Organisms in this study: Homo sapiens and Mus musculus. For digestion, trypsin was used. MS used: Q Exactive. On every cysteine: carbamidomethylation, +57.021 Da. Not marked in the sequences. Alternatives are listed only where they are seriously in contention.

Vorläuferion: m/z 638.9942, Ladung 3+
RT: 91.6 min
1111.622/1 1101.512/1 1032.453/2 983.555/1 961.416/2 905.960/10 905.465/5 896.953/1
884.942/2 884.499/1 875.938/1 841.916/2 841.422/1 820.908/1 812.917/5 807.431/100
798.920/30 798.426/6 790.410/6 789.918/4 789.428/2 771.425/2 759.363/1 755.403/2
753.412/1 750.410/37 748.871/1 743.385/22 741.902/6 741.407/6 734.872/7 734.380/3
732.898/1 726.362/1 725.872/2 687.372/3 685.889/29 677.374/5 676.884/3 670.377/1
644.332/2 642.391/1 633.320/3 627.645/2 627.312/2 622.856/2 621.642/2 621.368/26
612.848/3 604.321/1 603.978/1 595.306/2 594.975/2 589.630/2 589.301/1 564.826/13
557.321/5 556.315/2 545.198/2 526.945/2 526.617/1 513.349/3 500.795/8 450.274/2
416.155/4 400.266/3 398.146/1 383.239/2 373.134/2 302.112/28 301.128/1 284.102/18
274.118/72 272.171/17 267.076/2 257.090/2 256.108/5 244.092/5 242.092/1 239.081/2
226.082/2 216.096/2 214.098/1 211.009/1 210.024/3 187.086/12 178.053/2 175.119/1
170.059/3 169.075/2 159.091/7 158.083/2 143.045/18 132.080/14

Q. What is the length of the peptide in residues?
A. Number of residues: 15.

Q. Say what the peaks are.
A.
mz,ion
400.266,y3 +PRK
513.349,y4 +L
642.391,y5 +E
450.274,y7²⁺ +TR
500.795,y8²⁺ +T
564.826,y9²⁺ +Q
621.368,y10²⁺ +L
685.889,y11²⁺ +E
750.410,y12²⁺ +E
807.431,y13²⁺ +N
302.112,b2 +DW
416.155,b3 +N
545.198,b4 +E
383.239,y3-NH3
983.555,y8-NH3
1111.622,y9-NH3
556.315,y9-NH3²⁺
676.884,y11-H2O²⁺
677.374,y11-NH3²⁺
741.407,y12-H2O²⁺
741.902,y12-NH3²⁺
798.426,y13-H2O²⁺
798.920,y13-NH3²⁺
284.102,b2-H2O
398.146,b3-H2O
274.118,a2
633.320,p-NH3³⁺
216.096,int. NE-CO
226.082,int. NE-H2O
244.092,int. NE
301.128,int. WN
373.134,int. NEE
159.091,W immonium

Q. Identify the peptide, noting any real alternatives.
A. {"DWNEELQTTRELPRK": "99%"}